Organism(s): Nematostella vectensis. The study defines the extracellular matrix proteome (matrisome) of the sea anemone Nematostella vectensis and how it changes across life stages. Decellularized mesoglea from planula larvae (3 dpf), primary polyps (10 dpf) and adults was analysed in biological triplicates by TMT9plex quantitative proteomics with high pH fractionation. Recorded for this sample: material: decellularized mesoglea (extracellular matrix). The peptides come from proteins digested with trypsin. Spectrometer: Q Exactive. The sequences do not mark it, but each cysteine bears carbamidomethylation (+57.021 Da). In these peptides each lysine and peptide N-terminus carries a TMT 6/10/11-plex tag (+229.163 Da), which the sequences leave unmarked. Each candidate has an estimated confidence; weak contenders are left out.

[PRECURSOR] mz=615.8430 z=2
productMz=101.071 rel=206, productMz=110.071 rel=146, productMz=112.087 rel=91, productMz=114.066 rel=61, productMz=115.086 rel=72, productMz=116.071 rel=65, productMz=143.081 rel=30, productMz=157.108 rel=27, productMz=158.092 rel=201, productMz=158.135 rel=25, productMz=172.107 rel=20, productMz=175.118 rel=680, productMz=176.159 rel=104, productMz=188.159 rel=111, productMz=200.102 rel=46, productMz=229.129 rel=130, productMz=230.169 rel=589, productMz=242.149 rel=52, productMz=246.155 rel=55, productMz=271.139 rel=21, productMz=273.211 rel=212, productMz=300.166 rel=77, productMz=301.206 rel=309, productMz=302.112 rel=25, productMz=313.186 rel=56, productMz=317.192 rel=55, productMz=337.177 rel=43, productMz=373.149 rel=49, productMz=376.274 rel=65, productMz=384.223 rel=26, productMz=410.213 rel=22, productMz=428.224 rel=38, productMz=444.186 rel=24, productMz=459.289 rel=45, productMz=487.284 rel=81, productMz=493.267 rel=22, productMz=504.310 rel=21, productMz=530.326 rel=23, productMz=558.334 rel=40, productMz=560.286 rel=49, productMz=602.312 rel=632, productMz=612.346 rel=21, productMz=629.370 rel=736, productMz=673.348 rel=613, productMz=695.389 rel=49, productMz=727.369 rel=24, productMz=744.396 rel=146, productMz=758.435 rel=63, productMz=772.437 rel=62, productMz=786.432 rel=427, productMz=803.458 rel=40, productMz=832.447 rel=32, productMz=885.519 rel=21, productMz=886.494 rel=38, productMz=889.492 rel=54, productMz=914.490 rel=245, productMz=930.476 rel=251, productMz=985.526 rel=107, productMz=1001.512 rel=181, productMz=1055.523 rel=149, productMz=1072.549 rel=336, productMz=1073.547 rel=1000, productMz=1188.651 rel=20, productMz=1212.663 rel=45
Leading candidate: AWDALQAAR [0.99]
Chemical formula: C52[13C]4H88N15[15N]O15
Calculated monoisotopic mass: 1229.6720 Da
Precursor mass error: -0.4 ppm
Share of listed intensity explained: 70%
Bonds covered: 8 of 8
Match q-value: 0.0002
Fragment ions:
Imm-Q	101.07
Imm-R-NH3	112.09
internal AA-CO	115.09
internal AA	143.08
y1-H2O	157.11
y1-NH3	158.09
internal QA-CO	172.11
y1	175.12
internal QA	200.10
y2-NH3	229.13
tag ion	230.17
internal LQ	242.15
y2	246.16
internal QAA	271.14
a1	273.21
y3-NH3	300.17
b1	301.21
internal WD	302.11
internal ALQ	313.19
y3	317.19
internal WDA	373.15
internal ALQA	384.22
y4-NH3	428.22
a2	459.29
b2	487.28
y5	558.33
b3	602.31
y6-NH3	612.35
y6	629.37
b4	673.35
y7-NH3	727.37
y7	744.40
a5	758.44
b5	786.43
a6	886.49
b6	914.49
y8	930.48
b7	985.53